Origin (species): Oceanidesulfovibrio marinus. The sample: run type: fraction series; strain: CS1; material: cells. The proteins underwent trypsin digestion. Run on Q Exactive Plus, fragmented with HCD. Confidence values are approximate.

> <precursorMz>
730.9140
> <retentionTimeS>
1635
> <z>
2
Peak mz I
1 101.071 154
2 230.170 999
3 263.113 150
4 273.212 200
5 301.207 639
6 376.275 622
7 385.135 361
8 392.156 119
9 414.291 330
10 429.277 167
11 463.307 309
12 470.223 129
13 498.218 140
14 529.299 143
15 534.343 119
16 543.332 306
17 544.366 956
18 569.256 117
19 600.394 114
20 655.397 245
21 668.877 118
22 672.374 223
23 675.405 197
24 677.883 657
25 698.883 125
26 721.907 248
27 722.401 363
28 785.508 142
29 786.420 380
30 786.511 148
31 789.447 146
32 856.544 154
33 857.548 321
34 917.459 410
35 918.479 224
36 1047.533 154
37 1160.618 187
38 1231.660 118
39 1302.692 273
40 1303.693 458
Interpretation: [TMT6plex]-ALEENMPAK[TMT6plex] 0.99
Modifications: a TMT 6/10/11-plex tag on the N-terminus and a TMT 6/10/11-plex tag on K9; Backbone bonds with an ion: 7 of 8; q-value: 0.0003; Precursor neutral mass: 1459.813 Da; Residues the ladder does not order: P7-A8
Assigned peaks: whole tag (230.170), a1 (273.212), b1 (301.207), y1 (376.275), b2 (414.291), b3 (543.332), y3 (544.366), b4 (672.374), y4 (675.405), precursor-H2O++ (721.907), precursor-NH3++ (722.401), b5 (786.420), y5 (789.447), b6 (917.459), y7 (1047.533), y8 (1160.618)